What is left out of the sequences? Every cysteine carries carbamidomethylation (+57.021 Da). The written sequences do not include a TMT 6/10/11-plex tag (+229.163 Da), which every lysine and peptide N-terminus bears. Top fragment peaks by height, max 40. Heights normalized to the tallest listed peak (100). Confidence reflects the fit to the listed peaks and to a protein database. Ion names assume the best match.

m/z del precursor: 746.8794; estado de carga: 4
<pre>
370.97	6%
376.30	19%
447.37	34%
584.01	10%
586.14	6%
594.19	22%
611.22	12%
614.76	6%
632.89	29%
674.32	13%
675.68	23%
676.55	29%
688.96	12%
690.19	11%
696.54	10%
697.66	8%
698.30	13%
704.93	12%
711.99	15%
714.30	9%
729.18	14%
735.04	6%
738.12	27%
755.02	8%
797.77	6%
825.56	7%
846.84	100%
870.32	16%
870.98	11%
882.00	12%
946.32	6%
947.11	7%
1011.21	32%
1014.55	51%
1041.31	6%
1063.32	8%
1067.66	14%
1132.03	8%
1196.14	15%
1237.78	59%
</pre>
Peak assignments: 376.30 y1 +K, 447.37 y2 +A, 594.19 y3 +F, 611.22 b8 2+, 825.56 b12 2+, 882.00 b13 2+ +L, 946.32 b14 2+ +E, 1011.21 b15 2+ +E, 1067.66 b16 2+ +L, 1132.03 b17 2+ +E, 1196.14 b18 2+ +Q, 698.30 b4-NH3, 675.68 b10-H3PO4 2+ or b9 2+
Best hit: RIDTPS[+79.9663]LEEPSDLEELEQFAK [low, 40%]; RIDT[+79.9663]PSLEEPSDLEELEQFAK [very low, 35%]; RIDTPSLEEPS[+79.9663]DLEELEQFAK [very low, 25%]
Same sequence; the site is what is uncertain.
Measured neutral mass: 2983.488 Da

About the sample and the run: Material from Homo sapiens was analysed. Recorded for this sample: strain: HEK293T; material: cells; extract: phosphopeptide enrichment (Fe-NTA); fraction: 5. The protein sample was treated with trypsin for digestion. Mass spectrometer Orbitrap Fusion Lumos, fragmentation CID. Low-resolution MS/MS; allow 0.5 m/z on fragment masses.